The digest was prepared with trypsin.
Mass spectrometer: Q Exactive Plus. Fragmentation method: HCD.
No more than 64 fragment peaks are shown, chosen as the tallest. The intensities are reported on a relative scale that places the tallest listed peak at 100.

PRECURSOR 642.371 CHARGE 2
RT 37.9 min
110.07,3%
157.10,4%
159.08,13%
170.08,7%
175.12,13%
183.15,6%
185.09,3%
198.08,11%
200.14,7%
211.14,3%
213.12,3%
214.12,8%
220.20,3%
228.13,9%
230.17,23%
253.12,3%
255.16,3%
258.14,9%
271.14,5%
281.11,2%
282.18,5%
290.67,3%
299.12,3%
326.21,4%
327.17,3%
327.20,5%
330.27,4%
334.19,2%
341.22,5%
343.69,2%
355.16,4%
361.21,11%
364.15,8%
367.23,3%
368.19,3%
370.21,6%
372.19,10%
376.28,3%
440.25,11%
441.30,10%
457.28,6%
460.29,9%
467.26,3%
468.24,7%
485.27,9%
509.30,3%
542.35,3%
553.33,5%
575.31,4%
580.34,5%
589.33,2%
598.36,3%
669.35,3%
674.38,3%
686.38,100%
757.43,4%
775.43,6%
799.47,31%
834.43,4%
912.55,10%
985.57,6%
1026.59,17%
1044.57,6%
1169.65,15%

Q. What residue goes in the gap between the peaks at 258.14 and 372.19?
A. The spacing of 114.05 matches asparagine (N), whose residue mass is 114.04.

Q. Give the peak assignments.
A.
175.12,y1
460.29,y4
589.33,y5
686.38,y6
343.69,y6++
799.47,y7
912.55,y8
1026.59,y9
159.08,b2
258.14,b3
372.19,b4
485.27,b5
598.36,b6
669.35,y6-NH3
355.16,b4-NH3
467.26,b5-H2O
468.24,b5-NH3
580.34,b6-H2O
457.28,a5
157.10,internal GV
183.15,internal LP-CO
200.14,internal NL-CO
211.14,internal LP
214.12,internal VN
228.13,internal NL
271.14,internal GVN
327.20,internal VNL
341.22,internal NLL

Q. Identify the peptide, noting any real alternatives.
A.
#1 TGVNLLPETLAR (confidence 99%)